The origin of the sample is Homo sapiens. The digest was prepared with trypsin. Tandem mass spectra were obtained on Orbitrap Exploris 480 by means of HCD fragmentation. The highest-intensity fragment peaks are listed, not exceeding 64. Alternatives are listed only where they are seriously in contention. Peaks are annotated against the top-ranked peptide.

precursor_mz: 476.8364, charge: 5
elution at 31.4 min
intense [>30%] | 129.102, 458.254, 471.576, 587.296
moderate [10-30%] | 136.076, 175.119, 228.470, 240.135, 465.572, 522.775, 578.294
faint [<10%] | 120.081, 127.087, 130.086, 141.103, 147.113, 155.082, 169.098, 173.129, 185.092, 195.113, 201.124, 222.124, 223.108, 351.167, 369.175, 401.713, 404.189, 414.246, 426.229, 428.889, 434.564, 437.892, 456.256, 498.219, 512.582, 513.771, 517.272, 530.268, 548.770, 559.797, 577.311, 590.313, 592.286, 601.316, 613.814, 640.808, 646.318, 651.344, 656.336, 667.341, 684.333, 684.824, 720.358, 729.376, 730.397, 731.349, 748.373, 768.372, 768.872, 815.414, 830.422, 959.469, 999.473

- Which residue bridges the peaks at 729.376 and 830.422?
  The residue matching the gap of 101.046 is threonine (T), residue mass 101.048.

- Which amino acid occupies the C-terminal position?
  Residue: arginine (R).

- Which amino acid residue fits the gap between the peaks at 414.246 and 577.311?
  A difference of 163.065 is observed; it matches tyrosine (Y), residue mass 163.063.

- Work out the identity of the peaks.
  175.119 = y1 +R, 601.316 = y5, 729.376 = y7 +GA, 830.422 = y8 +T, 959.469 = y9 +E, 548.770 = y10^2 +H, 592.286 = y11^2 +S, 640.808 = y12^2 +P, 684.333 = y13^2 +S, 768.372 = y15^2 +PA, 512.582 = y15^3, 414.246 = b4, 577.311 = b5 +Y, 748.373 = b7 +NG, 999.473 = b20^2, 731.349 = b7-NH3, 120.081 = immonium F, 136.076 = immonium Y, 768.872 = y15^2 isotope

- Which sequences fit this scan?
  RSVAYNGPPASPSHETGAFAHAR [secure]

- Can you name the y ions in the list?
  y1, y5, y7, y8, y9, y10, y11, y12, y13 and y15.

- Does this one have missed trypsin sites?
  The count is 1, after R1.

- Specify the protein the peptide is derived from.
  Serine/threonine-protein kinase MARK1 (MARK1, Q9P0L2), residues 623 to 645.